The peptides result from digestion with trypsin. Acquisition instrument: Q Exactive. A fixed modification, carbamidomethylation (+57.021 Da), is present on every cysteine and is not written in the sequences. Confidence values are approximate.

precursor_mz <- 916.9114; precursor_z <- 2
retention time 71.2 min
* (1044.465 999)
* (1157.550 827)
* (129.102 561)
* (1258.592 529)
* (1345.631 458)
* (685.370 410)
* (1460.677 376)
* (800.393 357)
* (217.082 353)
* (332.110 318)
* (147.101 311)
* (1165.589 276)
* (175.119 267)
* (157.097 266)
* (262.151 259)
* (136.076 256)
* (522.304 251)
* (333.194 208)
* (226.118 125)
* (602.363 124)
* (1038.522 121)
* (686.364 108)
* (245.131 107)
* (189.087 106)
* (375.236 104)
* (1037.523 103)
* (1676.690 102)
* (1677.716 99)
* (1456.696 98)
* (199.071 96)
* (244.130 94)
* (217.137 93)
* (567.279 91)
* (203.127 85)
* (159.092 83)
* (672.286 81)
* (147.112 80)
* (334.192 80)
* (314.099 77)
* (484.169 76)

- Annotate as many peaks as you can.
  175.12  y1 +R
262.15  y2 +S
375.24  y3 +L
522.30  y4 +F
685.37  y5 +Y
800.39  y6 +D
1044.47  y8 +ED
1157.55  y9 +L
1258.59  y10 +T
1345.63  y11 +S
157.10  b2 +GV
244.13  b3 +S
226.12  b3-H2O
129.10  a2
189.09  internal-ST
199.07  internal-SE-H2O
217.08  internal-SE
314.10  internal-SED-H2O
332.11  internal-SED
136.08  immonium Y

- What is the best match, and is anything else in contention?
  GVSEDSTLEDDYFLSR - 99%